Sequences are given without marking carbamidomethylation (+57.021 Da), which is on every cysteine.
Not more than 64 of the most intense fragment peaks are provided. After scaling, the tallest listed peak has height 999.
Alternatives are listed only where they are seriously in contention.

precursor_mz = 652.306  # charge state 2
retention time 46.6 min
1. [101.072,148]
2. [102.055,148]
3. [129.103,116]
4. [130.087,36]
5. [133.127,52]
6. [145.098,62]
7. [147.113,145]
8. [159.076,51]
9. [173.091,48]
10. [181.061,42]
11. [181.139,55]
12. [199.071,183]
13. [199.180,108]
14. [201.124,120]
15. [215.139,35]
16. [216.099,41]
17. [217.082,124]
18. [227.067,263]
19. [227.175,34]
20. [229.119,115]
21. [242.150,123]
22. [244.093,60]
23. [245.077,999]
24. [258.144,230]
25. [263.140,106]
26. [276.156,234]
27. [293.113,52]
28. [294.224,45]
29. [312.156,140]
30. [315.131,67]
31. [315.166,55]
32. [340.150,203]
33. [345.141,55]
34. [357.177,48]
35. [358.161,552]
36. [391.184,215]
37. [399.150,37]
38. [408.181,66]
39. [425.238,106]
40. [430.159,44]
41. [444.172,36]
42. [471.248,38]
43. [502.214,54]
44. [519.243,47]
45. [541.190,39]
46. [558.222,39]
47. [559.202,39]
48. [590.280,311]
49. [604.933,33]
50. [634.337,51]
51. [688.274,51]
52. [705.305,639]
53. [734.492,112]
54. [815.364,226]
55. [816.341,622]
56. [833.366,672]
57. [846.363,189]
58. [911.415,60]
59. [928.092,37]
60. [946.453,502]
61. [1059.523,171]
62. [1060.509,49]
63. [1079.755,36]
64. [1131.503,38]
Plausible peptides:
1. EDLLQDAQDEK, 99%
Mods: none | Elemental formula: C53H86N14O24 | Calculated monoisotopic mass: 1302.5939 Da | Protein match: Plectin (PLEC, Q15149) | Protein's organism: Homo sapiens | Residues the ladder does not order: E1-D2
Peak labels: immonium Q (101.07), a1 (102.06), y1-H2O (129.10), y1-NH3 (130.09), y1 (147.11), int LL-CO (199.18), int DL-CO (201.12), int QD-CO (216.10), a2 (217.08), b2-H2O (227.07), int LL (227.18), int DL (229.12), int LQ (242.15), int QD (244.09), b2 (245.08), y2-H2O (258.14), y2 (276.16), int QDA (315.13), b3-H2O (340.15), int LQD (357.18), b3 (358.16), y3 (391.18), y7-H2O 2+ (408.18), int DAQD (430.16), int AQDE (444.17), b4 (471.25), y4-NH3 (502.21), y4 (519.24), y5 (590.28), y6-NH3 (688.27), y6 (705.31), y7-H2O (815.36), y7-NH3 (816.34), y7 (833.37), y8 (946.45), y9 (1059.52)

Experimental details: Sample source (organism): Homo sapiens. Fragment ions were generated by HCD.